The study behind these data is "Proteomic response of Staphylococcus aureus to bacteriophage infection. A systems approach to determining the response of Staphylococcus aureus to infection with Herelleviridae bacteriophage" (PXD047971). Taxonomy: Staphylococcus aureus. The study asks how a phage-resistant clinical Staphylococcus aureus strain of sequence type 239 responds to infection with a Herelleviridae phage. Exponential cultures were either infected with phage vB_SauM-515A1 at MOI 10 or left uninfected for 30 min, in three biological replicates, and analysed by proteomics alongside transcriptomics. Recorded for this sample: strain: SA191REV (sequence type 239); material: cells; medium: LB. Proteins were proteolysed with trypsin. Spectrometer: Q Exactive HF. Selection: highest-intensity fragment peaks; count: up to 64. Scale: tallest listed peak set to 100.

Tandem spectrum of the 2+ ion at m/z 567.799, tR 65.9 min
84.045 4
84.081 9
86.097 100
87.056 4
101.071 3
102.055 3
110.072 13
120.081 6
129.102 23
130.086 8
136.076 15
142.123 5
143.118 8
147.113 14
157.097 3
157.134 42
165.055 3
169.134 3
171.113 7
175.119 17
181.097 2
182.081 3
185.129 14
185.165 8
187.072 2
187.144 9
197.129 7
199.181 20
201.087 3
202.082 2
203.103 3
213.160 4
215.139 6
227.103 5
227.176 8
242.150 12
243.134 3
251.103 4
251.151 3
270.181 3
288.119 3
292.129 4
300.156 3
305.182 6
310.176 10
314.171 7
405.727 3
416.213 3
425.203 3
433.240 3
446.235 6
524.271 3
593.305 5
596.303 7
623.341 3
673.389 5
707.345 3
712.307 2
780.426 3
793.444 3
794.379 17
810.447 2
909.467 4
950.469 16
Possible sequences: {"AIGVSNFGVDR": "99%"}
Modified residues: none
Theoretical neutral mass: 1133.5829 Da
Matched intensity: 54%
Stretches of unproven order: A1-I2, G8-D10
Assigned peaks: y_1 = 175.12, y_4 = 446.24, y_5 = 593.31, y_6 = 707.35, y_7 = 794.38, y_9 = 950.47, b_2 = 185.13, b_3 = 242.15, a_2 = 157.13, internal GV-CO = 129.10, internal IG-CO = 143.12, internal GV = 157.10, internal IG = 171.11, internal SN = 202.08, internal IGV = 270.18, imm. L/I = 86.10, imm. N = 87.06, imm. F = 120.08
Probably co-isolated: ILEAIYQSAK [z=2] - y_1 = 147.11, b_2 = 227.18, y_3 = 305.18, y_4 = 433.24, y_5 = 596.30, y_7 = 780.43, y_8 = 909.47